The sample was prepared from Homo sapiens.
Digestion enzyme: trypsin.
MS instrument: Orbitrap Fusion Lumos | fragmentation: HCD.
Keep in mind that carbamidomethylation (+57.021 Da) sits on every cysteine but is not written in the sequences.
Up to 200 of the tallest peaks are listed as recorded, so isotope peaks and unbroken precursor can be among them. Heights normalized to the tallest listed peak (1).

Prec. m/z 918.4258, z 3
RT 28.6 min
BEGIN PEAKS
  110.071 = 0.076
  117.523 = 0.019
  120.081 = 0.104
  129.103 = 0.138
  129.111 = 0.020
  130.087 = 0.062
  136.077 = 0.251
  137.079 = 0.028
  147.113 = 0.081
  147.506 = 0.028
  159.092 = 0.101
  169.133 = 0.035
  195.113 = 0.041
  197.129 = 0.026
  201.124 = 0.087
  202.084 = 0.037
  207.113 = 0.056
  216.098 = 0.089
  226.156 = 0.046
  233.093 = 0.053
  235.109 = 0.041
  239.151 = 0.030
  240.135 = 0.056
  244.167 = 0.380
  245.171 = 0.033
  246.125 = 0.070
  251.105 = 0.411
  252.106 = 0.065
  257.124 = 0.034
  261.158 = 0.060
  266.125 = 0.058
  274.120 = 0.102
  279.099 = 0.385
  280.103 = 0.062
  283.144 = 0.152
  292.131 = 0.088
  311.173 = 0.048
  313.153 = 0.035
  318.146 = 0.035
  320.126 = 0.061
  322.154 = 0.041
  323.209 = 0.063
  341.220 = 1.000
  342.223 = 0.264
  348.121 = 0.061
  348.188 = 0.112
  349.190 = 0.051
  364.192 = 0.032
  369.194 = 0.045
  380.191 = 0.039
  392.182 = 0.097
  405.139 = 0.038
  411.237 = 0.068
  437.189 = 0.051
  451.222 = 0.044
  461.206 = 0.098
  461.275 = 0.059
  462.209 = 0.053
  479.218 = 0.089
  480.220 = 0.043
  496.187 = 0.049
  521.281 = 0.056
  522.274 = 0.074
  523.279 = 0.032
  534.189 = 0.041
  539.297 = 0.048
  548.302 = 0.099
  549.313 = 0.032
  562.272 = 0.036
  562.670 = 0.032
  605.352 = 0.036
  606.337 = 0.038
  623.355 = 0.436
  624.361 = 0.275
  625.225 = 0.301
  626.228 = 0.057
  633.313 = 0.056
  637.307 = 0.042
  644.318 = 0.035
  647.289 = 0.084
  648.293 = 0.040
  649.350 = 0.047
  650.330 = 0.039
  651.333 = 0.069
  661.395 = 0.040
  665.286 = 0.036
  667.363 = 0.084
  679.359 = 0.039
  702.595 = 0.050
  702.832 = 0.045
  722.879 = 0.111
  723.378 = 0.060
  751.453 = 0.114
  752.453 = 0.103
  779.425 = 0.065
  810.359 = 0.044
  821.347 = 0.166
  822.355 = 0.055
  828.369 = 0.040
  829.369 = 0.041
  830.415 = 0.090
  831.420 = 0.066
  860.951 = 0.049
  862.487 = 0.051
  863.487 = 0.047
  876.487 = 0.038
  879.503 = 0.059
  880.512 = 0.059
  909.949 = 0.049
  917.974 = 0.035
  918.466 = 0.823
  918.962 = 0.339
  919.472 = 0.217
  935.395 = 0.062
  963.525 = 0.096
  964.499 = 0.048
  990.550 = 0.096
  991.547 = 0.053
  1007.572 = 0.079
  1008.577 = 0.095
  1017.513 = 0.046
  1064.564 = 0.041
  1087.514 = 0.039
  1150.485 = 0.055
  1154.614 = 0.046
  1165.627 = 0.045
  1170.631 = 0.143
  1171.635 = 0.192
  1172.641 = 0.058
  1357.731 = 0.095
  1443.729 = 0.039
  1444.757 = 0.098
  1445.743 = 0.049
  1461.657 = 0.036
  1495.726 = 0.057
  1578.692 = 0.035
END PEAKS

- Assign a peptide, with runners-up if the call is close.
  HQDDEPVNSQYFQTTSTNLSLSNK 99%

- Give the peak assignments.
  625.23 b5, 136.08 imm Y, 821.35 b7, 129.10 y1-H2O, 348.19 y3, 120.08 imm F, 548.30 y5, 963.53 y9, 147.11 y1, 110.07 imm H, 935.40 b8, 130.09 y1-NH3, 261.16 y2, 461.28 y4, 266.13 b2, 626.23 b5 iso1, 822.36 b7 iso1, 1150.49 b10, 349.19 y3 iso1, 909.95 y16(2+), 496.19 b4, 311.17 internal-PVN, 1165.63 y11, 1064.56 y10, 661.40 y6, 876.49 y8, 137.08 imm Y iso1

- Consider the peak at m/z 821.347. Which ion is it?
  The peak at m/z 821.347 is the ion b7, which here means the first 7 residues (HQDDEPV), charge 1+.

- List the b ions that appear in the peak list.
  b2, b4, b5, b7, b8 and b10.

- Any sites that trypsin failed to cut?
  None present.